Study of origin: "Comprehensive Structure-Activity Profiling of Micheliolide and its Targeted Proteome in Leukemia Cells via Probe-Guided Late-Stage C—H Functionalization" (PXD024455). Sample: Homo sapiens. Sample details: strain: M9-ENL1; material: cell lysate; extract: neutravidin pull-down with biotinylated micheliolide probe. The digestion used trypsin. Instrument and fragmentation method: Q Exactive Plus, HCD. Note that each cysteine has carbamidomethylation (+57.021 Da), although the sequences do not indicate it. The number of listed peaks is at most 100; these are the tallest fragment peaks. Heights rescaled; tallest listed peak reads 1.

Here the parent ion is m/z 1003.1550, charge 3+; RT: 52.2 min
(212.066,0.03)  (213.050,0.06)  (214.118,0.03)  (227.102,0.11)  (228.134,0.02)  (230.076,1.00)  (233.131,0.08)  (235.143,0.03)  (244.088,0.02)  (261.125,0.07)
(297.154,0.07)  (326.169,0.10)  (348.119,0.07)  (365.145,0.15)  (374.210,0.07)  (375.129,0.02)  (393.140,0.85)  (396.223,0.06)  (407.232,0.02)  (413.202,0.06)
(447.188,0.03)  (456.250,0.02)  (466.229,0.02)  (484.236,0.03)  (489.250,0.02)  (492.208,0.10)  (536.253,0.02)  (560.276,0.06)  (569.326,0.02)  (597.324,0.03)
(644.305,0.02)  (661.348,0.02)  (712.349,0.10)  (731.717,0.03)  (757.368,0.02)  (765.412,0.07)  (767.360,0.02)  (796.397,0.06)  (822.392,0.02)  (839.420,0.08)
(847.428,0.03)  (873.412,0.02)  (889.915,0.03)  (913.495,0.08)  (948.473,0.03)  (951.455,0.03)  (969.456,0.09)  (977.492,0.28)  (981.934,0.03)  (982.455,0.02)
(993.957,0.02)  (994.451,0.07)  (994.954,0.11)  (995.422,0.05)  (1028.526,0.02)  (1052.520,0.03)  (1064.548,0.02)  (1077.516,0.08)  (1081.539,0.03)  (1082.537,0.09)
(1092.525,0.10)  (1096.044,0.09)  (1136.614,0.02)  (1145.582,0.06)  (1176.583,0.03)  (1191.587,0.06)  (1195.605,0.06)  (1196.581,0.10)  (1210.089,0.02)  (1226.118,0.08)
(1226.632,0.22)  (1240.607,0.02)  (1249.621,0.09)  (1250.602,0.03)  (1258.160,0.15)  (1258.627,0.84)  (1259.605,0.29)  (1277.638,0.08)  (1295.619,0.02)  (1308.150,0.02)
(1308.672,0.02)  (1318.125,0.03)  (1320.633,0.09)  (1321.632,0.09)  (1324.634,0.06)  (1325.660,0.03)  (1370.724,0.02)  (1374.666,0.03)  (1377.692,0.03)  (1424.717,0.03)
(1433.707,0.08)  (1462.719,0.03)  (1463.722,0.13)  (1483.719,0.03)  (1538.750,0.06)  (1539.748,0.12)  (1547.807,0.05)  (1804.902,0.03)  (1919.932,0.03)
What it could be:
1. DNYVPEVSALDQ(+0.98)EIIEVDPDTKEM(+15.99)LK, probable, 85%
Molecular formula: C130H207N29O50S; Species: Homo sapiens; Order not fixed by the main ion series: D1-N2, A9-L10, Q12-I14, P19-D20, T21-E23, M24-K26
Matched peaks:
- 407.232: y_3
- 765.412: y_6
- 977.492: y_8
- 489.250: y_8++
- 1092.525: y_9
- 1191.587: y_10
- 1320.633: y_11
- 1433.707: y_12
- 1804.902: y_15
- 1919.932: y_16
- 1052.520: y_18++
- 1096.044: y_19++
- 1145.582: y_20++
- 1210.089: y_21++
- 1258.627: y_22++
- 1308.150: y_23++
- 230.076: b_2
- 393.140: b_3
- 492.208: b_4
- 374.210: y_6-H2O++
- 913.495: y_8-CH4SO
- 1028.526: y_9-CH4SO
- 951.455: y_16-H2O++
- 1249.621: y_22-H2O++
- 212.066: b_2-H2O
- 213.050: b_2-NH3
- 375.129: b_3-H2O
- 365.145: a_3
- 227.102: internal PE
- 233.131: internal M(+15.99)L-CO
- 261.125: internal M(+15.99)L
- 326.169: internal VPE
- 413.202: internal PEVS
- 484.236: internal PEVSA
- 597.324: internal PEVSAL
- 1321.632: y_11 iso1